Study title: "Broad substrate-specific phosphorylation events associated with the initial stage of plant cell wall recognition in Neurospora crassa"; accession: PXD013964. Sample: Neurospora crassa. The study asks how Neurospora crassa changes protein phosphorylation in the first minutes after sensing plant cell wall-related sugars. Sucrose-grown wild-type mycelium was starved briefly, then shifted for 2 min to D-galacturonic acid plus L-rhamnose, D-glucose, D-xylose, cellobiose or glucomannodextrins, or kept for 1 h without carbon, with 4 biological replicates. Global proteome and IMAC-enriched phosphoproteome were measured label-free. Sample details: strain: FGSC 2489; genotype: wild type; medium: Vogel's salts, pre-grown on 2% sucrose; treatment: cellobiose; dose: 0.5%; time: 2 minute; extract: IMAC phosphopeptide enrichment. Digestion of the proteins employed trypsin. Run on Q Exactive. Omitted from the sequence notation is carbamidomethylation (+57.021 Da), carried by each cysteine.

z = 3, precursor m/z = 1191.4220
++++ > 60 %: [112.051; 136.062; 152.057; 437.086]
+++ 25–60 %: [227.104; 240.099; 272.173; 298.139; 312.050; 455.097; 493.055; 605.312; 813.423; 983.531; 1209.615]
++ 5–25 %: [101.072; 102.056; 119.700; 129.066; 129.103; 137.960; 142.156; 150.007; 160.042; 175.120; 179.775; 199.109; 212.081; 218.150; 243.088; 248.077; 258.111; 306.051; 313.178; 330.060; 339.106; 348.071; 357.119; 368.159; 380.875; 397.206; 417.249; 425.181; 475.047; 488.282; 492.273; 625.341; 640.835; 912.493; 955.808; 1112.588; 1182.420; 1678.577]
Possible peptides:
1. EQQGQS[Phospho]DEDS[Phospho]EEEDS[Phospho]DDEAPEAVSTHAAQAK (confidence 75%)
Measured neutral mass: 3571.244 Da
Ions assigned: 218.150 -> y2; 417.249 -> y4; 488.282 -> y5; 625.341 -> y6; 313.178 -> y6++; 813.423 -> y8; 912.493 -> y9; 983.531 -> y10; 492.273 -> y10++; 1112.588 -> y11; 1209.615 -> y12; 605.312 -> y12++; 640.835 -> y13++; 258.111 -> b2; 129.103 -> y1-H2O; 240.099 -> b2-H2O; 368.159 -> b3-H2O; 425.181 -> b4-H2O; 102.056 -> a1; 298.139 -> EAP internal; 101.072 -> Q immonium